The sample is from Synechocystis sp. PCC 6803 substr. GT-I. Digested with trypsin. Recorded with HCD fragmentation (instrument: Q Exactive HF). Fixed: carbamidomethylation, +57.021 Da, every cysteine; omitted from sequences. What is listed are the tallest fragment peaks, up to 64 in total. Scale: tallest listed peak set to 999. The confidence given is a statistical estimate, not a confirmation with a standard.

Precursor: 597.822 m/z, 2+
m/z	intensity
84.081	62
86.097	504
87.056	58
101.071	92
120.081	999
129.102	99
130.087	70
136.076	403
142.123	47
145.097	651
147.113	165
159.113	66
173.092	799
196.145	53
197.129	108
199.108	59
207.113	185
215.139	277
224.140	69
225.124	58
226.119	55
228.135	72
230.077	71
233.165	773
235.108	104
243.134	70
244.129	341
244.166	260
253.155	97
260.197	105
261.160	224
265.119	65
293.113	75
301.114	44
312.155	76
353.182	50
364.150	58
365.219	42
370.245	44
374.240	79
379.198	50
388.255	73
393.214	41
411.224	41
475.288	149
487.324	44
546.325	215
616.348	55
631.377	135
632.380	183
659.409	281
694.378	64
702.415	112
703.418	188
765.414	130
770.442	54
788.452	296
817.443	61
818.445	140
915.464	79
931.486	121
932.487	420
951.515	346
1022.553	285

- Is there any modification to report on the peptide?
  Modifications to report: none.

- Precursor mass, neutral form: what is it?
  Applying (m/z − 1.00728) × 2 yields 1193.629 Da.

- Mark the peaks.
  y1+ +K = 147.113, y2+ +L = 260.197, y3+ +N = 374.240, y4+ +T = 475.288, y5+ +A = 546.325, y6+ +L = 659.409, y7+ +E = 788.452, y8+ +Y = 951.515, y9+ +A = 1022.553, b2+ +TA = 173.092, b3+ +A = 244.129, y1-H2O+ = 129.102, y1-NH3+ = 130.087, y7-H2O+ = 770.442, b3-H2O+ = 226.119, a2+ = 145.097, int. AY-CO = 207.113, int. EL-CO = 215.139, int. EL-H2O = 225.124, int. NL = 228.135, int. AY = 235.108, int. EL = 243.134, int. YE-CO = 265.119, int. YE = 293.113, int. AYE = 364.150, imm(K-NH3) = 84.081, imm(L/I) = 86.097, imm(N) = 87.056, imm(Y) = 136.076

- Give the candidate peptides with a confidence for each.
  TAAYELATNLK (near certain)
Probably co-isolated: FLNDAGSVQLK, charge 2, m/z 596.32; its peaks: b2+ = 261.160, y3+ = 388.255, y4+ = 487.324, y6+ = 631.377, y7+ = 702.415, y8+ = 817.443, y9+ = 931.486